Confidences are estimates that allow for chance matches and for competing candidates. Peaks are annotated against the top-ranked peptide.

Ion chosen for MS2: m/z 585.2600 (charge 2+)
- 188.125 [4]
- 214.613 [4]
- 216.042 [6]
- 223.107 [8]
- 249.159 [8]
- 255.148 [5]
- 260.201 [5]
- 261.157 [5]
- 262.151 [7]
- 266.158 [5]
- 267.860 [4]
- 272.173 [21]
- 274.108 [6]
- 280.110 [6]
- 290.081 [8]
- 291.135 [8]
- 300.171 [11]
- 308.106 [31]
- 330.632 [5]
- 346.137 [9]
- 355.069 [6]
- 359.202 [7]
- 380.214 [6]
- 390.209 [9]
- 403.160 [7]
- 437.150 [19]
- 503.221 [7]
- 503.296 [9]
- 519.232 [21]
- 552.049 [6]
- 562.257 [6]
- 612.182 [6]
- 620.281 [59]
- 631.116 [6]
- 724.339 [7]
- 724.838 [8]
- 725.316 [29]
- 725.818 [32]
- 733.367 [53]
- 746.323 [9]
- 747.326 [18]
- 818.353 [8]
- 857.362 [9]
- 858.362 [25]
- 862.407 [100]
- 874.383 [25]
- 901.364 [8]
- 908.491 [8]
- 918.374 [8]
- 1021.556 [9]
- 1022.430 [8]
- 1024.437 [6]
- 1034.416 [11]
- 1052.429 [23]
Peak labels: {"y2": 272.173, "y3": 359.202, "y4": 519.232, "y5": 620.281, "y6": 733.367, "y7": 862.407, "y8": 1022.430, "b2": 308.106, "b3": 437.150, "y2-NH3": 255.148, "a2": 280.110, "int C(cam)E": 290.081}
Candidates:
1) FC(cam)ELTC(cam)SPR [0.99]
Formula: C48H76N14O16S2 | Calculated mass: 1168.5005 Da | Error: +4.2 ppm | Matched intensity: 46% | Backbone bonds with an ion: 7 of 8 | From protein: NPC intracellular cholesterol transporter 1 (NPC1, O15118) | Protein's organism: Homo sapiens

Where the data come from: The sample comes from Homo sapiens. Experimental condition: strain: U87 glioma cell line; genotype: EGFRvIII mutant; extract: phosphotyrosine immunoprecipitation. Frag. method: HCD.